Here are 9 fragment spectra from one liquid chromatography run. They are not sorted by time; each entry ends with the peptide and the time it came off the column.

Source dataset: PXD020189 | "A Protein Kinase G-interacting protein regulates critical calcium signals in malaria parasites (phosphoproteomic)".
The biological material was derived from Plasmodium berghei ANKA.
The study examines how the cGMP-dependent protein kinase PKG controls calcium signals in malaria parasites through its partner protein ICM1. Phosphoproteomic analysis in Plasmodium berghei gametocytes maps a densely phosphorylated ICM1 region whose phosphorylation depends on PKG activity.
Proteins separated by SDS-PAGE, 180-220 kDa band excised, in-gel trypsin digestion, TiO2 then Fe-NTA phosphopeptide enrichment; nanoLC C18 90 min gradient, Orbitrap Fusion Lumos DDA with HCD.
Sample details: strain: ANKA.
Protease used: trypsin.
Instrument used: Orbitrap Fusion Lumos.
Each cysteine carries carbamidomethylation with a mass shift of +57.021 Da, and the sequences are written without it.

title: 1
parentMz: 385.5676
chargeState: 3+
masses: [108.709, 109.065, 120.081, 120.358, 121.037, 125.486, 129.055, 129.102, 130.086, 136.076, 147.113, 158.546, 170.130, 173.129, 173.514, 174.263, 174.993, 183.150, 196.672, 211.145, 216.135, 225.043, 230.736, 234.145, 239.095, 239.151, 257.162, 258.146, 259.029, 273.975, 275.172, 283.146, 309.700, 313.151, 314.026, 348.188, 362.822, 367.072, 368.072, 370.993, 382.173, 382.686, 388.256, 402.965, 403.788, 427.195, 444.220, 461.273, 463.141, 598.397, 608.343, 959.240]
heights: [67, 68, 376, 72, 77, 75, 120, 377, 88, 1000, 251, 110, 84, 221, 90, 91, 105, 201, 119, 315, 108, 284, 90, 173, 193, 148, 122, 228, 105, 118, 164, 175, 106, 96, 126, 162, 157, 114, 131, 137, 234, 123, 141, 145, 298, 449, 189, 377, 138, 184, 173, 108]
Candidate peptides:
#1 KSNNLPLIQK: 99%
Fragment assignments: 129.102 y1-H2O; 130.086 y1-NH3; 147.113 y1; 216.135 b2; 257.162 y2-H2O; 258.146 y2-NH3; 275.172 y2; 313.151 b3-NH3; 388.256 y3; 427.195 b4-NH3; 444.220 b4; 598.397 y5
Eluted at 39.0 min

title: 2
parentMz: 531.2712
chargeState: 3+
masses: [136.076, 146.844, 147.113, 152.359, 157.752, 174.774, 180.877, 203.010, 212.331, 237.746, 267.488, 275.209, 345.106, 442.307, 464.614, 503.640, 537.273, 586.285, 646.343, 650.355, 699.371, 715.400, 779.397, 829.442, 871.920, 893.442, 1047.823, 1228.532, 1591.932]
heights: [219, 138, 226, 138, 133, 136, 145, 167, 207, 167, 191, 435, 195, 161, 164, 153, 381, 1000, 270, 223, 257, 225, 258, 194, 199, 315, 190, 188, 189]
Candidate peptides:
#1 KLNDDINELM(+15.99)DKK: 99%
Fragment assignments: 147.113 y1; 275.209 y2; 345.106 internal NDD; 537.273 y4; 586.285 b5; 650.355 y5; 699.371 b6; 715.400 y6-CH4SO; 779.397 y6; 829.442 y7-CH4SO; 893.442 y7
Eluted at 37.7 min

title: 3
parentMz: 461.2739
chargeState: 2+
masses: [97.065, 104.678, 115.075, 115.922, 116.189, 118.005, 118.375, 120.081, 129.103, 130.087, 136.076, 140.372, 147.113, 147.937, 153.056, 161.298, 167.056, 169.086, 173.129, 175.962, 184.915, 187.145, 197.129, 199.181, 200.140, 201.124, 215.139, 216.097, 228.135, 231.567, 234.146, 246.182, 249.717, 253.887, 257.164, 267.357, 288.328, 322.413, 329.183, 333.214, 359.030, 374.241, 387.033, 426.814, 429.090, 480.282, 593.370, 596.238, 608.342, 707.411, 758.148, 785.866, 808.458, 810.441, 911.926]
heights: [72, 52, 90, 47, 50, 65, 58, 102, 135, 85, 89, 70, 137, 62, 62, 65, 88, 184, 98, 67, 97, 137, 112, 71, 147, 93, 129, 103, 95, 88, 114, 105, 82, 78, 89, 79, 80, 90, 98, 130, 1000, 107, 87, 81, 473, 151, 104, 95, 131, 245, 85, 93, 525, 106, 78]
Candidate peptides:
#1 ITNIFSVK: 99%
Fragment assignments: 120.081 Imm-F; 129.103 y1-H2O; 130.087 y1-NH3; 147.113 y1; 187.145 a2; 197.129 b2-H2O; 215.139 b2; 246.182 y2; 329.183 b3; 333.214 y3; 480.282 y4; 593.370 y5; 707.411 y6; 808.458 y7
Eluted at 54.8 min

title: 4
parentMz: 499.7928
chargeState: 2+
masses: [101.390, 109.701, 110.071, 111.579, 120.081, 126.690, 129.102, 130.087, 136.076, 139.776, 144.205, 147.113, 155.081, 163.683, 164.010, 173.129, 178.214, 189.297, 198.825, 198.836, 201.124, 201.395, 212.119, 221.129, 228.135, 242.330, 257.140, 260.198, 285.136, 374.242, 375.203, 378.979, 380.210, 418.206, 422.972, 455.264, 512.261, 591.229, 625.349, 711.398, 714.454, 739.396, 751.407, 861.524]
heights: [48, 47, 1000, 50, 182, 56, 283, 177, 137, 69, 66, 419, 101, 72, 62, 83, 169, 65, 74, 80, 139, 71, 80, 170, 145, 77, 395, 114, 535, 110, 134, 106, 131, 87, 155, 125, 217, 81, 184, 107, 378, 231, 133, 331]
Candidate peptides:
#1 HFININLK: 99%
Fragment assignments: 110.071 Imm-H; 120.081 Imm-F; 129.102 y1-H2O; 130.087 y1-NH3; 147.113 y1; 228.135 internal IN; 257.140 a2; 260.198 y2; 285.136 b2; 374.242 y3; 375.203 internal FIN; 380.210 b3-H2O; 455.264 internal ININ; 512.261 b4; 625.349 b5; 711.398 a6; 714.454 y6; 739.396 b6; 861.524 y7
Eluted at 49.4 min

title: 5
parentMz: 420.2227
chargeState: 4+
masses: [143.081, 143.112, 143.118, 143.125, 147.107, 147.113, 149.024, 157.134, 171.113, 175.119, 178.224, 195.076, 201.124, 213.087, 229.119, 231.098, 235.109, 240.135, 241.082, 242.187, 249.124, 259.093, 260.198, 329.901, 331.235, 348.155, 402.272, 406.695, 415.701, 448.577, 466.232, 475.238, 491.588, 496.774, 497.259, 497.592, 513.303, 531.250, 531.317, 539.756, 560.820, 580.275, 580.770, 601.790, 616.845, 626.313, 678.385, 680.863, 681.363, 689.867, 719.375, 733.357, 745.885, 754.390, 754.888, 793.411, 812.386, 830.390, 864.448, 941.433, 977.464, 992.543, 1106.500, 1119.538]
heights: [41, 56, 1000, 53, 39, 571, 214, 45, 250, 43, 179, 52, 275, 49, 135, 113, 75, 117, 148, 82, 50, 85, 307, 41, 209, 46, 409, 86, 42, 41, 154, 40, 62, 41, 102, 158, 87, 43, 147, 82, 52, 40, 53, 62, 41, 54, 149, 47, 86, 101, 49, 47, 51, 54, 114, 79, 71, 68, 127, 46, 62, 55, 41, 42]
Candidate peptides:
#1 AVEEEKKADFEAALK: 99%
Fragment assignments: 143.081 internal AA; 143.118 a2; 147.113 y1; 171.113 b2; 201.124 internal VE-CO; 229.119 internal VE; 231.098 internal EE-CO; 241.082 internal EE-H2O; 242.187 y2-H2O; 259.093 internal EE; 260.198 y2; 331.235 y3; 348.155 internal FEA; 402.272 y4; 496.774 y9 2+; 513.303 y5-H2O; 531.317 y5; 560.820 y10 2+; 678.385 y6; 680.863 y12-H2O 2+; 689.867 y12 2+; 754.390 y13 2+; 793.411 y7; 864.448 y8; 992.543 y9
Eluted at 38.8 min

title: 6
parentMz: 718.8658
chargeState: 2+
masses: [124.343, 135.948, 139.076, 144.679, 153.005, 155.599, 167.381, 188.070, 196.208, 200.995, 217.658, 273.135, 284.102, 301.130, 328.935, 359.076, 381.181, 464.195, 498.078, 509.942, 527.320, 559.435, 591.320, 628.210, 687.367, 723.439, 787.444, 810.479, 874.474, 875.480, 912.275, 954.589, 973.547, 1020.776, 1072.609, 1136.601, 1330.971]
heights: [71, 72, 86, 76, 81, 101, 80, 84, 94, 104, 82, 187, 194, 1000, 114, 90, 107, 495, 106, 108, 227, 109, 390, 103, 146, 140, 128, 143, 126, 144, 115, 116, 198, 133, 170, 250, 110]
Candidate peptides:
#1 YHYVSPVPISM(+15.99)K: 99%
Fragment assignments: 273.135 a2; 301.130 b2; 381.181 y3; 464.195 b3; 527.320 y5-CH4SO; 591.320 y5; 723.439 y7-CH4SO; 787.444 y7; 810.479 y8-CH4SO; 874.474 y8; 973.547 y9; 1072.609 y10-CH4SO; 1136.601 y10
Eluted at 44.7 min

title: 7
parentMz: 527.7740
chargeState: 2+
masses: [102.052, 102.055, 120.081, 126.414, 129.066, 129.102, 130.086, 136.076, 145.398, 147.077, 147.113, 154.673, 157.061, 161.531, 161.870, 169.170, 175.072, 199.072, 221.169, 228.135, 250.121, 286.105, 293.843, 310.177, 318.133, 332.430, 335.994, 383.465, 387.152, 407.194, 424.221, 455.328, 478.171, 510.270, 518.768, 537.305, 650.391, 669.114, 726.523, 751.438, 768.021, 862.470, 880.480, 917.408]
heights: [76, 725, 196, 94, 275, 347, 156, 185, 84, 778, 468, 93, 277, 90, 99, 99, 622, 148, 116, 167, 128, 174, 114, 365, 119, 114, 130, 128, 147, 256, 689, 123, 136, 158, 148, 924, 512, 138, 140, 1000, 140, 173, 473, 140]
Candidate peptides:
#1 SSETILNYK: 99%
Fragment assignments: 102.055 Imm-E; 129.102 y1-H2O; 130.086 y1-NH3; 136.076 Imm-Y; 147.077 a2; 147.113 y1; 157.061 b2-H2O; 175.072 b2; 228.135 internal LN; 286.105 b3-H2O; 310.177 y2; 318.133 internal SET; 387.152 b4-H2O; 407.194 y3-NH3; 424.221 y3; 518.768 precursor-H2O 2+; 537.305 y4; 650.391 y5; 751.438 y6; 862.470 y7-H2O; 880.480 y7
Eluted at 43.7 min

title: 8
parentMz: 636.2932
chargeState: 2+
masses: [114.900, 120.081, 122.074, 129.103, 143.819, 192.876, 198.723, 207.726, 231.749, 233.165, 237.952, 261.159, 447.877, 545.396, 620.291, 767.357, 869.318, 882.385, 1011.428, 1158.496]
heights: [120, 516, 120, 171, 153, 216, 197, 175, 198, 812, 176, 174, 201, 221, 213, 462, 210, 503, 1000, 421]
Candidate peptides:
#1 IFEDFTNEEK: 99%
Fragment assignments: 120.081 Imm-F; 129.103 y1-H2O; 233.165 a2; 261.159 b2; 620.291 y5; 767.357 y6; 882.385 y7; 1011.428 y8; 1158.496 y9
Eluted at 50.2 min

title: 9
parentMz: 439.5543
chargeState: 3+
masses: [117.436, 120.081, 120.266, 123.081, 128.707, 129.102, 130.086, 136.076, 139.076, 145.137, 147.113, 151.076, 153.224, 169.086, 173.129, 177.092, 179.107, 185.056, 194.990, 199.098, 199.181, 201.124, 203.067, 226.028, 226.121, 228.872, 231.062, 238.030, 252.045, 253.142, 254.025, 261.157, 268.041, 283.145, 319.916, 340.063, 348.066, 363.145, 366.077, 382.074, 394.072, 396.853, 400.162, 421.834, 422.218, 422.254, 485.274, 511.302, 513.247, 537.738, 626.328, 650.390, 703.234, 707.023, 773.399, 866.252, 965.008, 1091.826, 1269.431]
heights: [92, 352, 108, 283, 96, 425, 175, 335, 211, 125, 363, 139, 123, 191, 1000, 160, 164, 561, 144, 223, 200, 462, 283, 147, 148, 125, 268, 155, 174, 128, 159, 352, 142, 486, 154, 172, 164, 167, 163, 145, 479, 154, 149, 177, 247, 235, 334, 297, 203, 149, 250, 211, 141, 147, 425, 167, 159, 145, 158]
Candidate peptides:
#1 DDISLFDHLNK: 99%
Fragment assignments: 120.081 Imm-F; 129.102 y1-H2O; 130.086 y1-NH3; 147.113 y1; 203.067 a2; 231.062 b2; 261.157 y2; 400.162 internal FDH; 511.302 y4; 513.247 internal LFDH; 626.328 y5; 773.399 y6
Eluted at 57.8 min